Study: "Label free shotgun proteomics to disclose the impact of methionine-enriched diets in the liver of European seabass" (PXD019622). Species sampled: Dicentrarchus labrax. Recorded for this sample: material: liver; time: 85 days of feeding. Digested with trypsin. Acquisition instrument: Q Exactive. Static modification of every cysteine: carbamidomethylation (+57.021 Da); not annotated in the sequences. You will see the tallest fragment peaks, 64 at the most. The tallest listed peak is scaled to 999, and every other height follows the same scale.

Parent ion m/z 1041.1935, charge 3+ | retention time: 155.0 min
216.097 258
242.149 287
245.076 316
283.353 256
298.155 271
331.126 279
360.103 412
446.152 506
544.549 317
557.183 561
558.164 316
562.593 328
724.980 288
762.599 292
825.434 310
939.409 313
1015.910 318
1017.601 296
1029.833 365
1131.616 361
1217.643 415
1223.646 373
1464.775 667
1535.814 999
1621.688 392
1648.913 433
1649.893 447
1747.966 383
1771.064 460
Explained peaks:
- b2, 216.097
- int. QL, 242.149
- int. DE, 245.076
- b3, 331.126
- int. DDE, 360.103
- b4, 446.152
- b5-H2O, 557.183
- b5-NH3, 558.164
- y22^2+, 1131.616
- y24^2+, 1217.643
- y10, 1223.646
- y13, 1464.775
- y14, 1535.814
- y15, 1648.913
- y16, 1747.966
Candidates, best first: {"SQDDEIGDGTTGVVVLAGALLEHAEQLLDR": "90%"}
Modified residues: none
Theoretical neutral mass: 3120.5575 Da
Precursor mass error: +0.4 ppm